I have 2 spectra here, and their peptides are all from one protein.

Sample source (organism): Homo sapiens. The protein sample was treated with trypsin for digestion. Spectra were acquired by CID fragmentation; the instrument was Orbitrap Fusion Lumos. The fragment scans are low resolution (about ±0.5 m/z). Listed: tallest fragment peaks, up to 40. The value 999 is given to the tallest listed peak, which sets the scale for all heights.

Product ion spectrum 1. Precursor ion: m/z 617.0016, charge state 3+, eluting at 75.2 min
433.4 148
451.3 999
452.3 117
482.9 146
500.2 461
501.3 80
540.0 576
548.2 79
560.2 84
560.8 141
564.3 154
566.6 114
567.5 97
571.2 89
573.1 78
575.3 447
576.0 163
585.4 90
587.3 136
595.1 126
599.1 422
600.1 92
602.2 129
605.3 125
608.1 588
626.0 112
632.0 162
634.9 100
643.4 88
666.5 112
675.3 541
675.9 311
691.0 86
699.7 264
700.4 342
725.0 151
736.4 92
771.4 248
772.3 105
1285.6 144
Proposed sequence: GEVDVSLANVEGDLK[+304.2071] (confidence 99%)
Fragment annotation:
y1 +K[+304.2071]	451.3
y2 +L	564.3
y4 +GD	736.4
y6++ +VE	482.9
y7++ +N	540.0
y8++ +A	575.3
y9++ +L	632.0
y10++ +S	675.3
y11++ +V	725.0
b5	500.2
b6 +S	587.3
b7 +L	700.4
b8 +A	771.4
b13	1285.6
b13++	643.4
y10-H2O++	666.5
b11-H2O++	548.2
b14-H2O++	691.0
y1-H2O or y5++	433.4
y1 isotope	452.3
b5 isotope	501.3
b8 isotope	772.3

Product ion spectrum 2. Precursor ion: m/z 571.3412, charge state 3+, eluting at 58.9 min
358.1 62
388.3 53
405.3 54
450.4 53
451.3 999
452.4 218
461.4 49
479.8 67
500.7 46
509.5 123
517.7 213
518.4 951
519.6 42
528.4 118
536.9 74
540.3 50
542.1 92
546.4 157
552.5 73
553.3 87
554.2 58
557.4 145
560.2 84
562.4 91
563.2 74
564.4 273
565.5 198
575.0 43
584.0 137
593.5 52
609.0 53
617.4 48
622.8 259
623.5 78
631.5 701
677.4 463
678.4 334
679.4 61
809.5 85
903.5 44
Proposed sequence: LK[+304.2071]MPEMNIK[+304.2071] (confidence 99%)
Fragment annotation:
y1 +K[+304.2071]	451.3
y2 +I	564.4
y4 +MN	809.5
y4++	405.3
y7++ +MPE	584.0
b2 +LK[+304.2071]	546.4
b3 +M	677.4
b5 +PE	903.5
b6++ +M	517.7
b8++ +NI	631.5
b2-H2O	528.4
a2 or y6++	518.4
b8-NH3++ or b8-H2O++	622.8

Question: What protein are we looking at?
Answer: Neuroblast differentiation-associated protein AHNAK (AHNAK, Q09666).